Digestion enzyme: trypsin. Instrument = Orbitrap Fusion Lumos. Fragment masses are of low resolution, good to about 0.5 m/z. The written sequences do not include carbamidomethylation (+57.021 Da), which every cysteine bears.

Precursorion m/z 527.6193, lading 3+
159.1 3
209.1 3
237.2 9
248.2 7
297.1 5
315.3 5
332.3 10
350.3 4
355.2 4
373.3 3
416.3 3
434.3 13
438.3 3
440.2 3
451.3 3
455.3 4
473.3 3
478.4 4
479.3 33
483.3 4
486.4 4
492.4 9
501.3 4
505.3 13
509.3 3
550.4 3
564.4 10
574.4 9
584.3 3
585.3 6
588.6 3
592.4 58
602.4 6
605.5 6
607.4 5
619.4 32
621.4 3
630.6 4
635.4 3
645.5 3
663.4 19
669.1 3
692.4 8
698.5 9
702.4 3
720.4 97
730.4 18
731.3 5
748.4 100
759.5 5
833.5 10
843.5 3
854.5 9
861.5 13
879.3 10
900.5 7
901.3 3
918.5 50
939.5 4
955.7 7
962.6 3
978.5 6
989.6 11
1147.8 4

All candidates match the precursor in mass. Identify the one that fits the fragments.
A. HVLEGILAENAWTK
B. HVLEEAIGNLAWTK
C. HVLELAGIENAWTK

Candidate C.

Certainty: 0.99
What each peak is: immonium W at 159.1; b2 at 237.2; y2 at 248.2; b6++ or b3-H2O at 332.3; b3 at 350.3; y3-H2O at 416.3; y3 at 434.3; b4 at 479.3; y4 at 505.3; a5 at 564.4; b11++ or b5-H2O at 574.4; b5 at 592.4; y5-NH3 at 602.4; y5 at 619.4; a6 at 635.4; b6 at 663.4; b7-H2O at 702.4; b7 at 720.4; y6-H2O at 730.4; y6 at 748.4; b8 at 833.5; y7-H2O at 843.5; y7 at 861.5; y8-H2O at 900.5; y8-H2O iso1 at 901.3; y8 at 918.5; b9 at 962.6; y9 at 989.6